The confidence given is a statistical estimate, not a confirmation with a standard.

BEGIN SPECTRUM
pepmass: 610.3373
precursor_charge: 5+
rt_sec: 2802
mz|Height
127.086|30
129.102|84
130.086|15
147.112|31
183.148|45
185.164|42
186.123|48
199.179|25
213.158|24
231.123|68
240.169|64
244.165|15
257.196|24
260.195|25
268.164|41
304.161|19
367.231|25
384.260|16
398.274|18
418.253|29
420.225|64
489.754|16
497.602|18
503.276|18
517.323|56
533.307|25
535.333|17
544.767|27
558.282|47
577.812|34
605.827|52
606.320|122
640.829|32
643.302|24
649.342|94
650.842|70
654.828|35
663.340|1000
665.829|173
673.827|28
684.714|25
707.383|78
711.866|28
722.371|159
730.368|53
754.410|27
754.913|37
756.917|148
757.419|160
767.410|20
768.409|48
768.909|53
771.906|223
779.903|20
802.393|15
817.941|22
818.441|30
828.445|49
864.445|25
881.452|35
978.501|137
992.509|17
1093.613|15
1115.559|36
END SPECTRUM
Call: DRIEEIRLEGNPIVLGKHPNSFIC(+57.02)LK, firm, 99%
Modifications: carbamidomethylation on C24 | Chemical formula: C135H223N39O39S | Monoisotopic mass: 3046.6386 Da | Precursor error: +3.8 ppm | Share of listed intensity explained: 61% | Cleavages seen: 16 of 25 | From protein: Mimecan (OGN, P20774) | Protein positions: 265-290 | Taxon: Homo sapiens | Observed mass: 3046.650 Da | Order not shown by the fragments: D1-E5, I6-E9, G16-K17, S21-F22
Marked peaks:
129.102: y1-H2O
130.086: y1-NH3
147.112: y1
185.164: int IV-CO
186.123: int GK
213.158: int IV
260.195: y2
398.274: int VLGK
420.225: y3
489.754: y8 2+
533.307: y4
558.282: y9 2+
577.812: b9 2+
606.320: b10 2+
643.302: b5
650.842: y11 2+
654.828: b11-NH3 2+
663.340: b11 2+
707.383: y12 2+
711.866: b12 2+
756.917: y13 2+
757.419: y13 2+ M+1
767.410: y6
768.409: b13 2+
768.909: b13 2+ M+1
817.941: b14 2+
818.441: b14 2+ M+1
881.452: y7
978.501: y8
1115.559: y9

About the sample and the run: Biological source: Homo sapiens. Sample details: clinical group: histologically normal; time: fetal; material: testis; extract: basic reversed-phase peptide fractionation; method: basic reversed-phase fractionation, LTQ Orbitrap Elite; fraction: 17. The digest was prepared with trypsin. Precursors were fragmented using HCD.